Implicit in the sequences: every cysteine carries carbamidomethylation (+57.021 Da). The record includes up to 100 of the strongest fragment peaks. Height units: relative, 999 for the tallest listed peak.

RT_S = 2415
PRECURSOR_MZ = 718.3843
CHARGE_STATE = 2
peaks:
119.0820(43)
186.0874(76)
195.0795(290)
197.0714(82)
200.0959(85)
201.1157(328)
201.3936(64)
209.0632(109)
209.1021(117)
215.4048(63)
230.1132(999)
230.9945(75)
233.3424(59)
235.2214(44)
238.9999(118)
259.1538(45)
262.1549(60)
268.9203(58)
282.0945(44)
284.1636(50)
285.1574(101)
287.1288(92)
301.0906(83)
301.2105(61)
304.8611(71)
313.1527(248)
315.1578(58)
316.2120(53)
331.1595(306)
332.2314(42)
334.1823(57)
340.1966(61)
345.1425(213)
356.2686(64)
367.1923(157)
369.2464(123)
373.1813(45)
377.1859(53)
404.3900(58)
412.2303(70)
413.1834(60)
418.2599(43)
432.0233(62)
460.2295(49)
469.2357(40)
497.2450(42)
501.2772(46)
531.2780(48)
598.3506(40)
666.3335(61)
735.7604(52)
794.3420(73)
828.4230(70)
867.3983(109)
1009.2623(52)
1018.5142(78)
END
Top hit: TQTVTISDTASALK [very likely]
Molecular formula: C60H106N16O24; Theoretical neutral mass: 1434.7566 Da; Mass error: -1.8 ppm; Intensity explained: 31%; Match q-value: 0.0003; Protein match: Protein 4.1 (EPB41, A0ABI7ZZS3); Protein positions: 830-843; Species: Felis catus
Matched peaks:
* 418.2599 = y4
* 230.1132 = b2
* 331.1595 = b3
* 531.2780 = b5
* 1018.5142 = b10
* 313.1527 = b3-H2O
* 828.4230 = b8-H2O

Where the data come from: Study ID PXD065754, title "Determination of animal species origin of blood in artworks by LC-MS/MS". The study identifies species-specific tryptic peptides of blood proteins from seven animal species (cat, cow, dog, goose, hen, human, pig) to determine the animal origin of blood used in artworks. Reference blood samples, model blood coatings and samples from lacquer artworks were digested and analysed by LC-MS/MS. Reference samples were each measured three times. Sample details: extract: tryptic peptide digest. The digestion used trypsin. The measurements were made on timsTOF HT.